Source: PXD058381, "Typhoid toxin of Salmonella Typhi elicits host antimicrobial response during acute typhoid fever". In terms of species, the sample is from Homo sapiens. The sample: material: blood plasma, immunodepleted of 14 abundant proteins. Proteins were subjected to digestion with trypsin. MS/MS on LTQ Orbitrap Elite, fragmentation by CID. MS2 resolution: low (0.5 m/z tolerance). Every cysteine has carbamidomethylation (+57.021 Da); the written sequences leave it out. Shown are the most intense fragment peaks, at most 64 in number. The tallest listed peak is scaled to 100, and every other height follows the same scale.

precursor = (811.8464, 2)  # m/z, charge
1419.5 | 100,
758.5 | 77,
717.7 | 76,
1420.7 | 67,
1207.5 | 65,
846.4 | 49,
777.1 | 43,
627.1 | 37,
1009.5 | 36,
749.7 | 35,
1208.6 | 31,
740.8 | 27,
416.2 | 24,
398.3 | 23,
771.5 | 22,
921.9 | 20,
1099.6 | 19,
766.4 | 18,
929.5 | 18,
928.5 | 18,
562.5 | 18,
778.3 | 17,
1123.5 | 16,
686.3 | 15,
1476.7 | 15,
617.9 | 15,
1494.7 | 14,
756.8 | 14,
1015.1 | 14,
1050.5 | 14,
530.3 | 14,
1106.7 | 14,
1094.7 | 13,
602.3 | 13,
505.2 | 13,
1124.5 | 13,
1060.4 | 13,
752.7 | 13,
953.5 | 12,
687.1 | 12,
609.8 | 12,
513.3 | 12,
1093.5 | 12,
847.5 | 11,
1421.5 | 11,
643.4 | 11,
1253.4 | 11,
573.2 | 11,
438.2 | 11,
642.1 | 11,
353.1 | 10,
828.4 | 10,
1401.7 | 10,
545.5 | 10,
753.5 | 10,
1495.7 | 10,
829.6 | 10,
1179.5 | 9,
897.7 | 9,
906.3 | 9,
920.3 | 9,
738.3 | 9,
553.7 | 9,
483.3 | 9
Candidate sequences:
1. [Formyl]-NLDENYCRNPDGK, fairly high
Modifications: formylation on the N-terminus; Error: -0.5 ppm; Backbone bonds with an ion: 10 of 12; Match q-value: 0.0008; From protein: Plasminogen (PLG, P00747); Residues: 318-330; Species: Homo sapiens; Measured neutral mass: 1621.678 Da
Peak assignments: 416.2 [y4+]; 530.3 [y5+]; 686.3 [y6+]; 846.4 [y7+]; 1009.5 [y8+]; 505.2 [y8++]; 1123.5 [y9+]; 562.5 [y9++]; 627.1 [y10++]; 740.8 [y12++]; 777.1 [b6+]; 1093.5 [b8+]; 1207.5 [b9+]; 1419.5 [b11+]; 1476.7 [b12+]; 828.4 [y7-H2O+]; 353.1 [b3-H2O+]; 920.3 [b7-NH3+]; 1179.5 [a9+]; 778.3 [b6+ isotope]; 847.5 [y7+ isotope]; 1124.5 [y9+ isotope]; 1208.6 [b9+ isotope]; 1420.7 [b11+ isotope]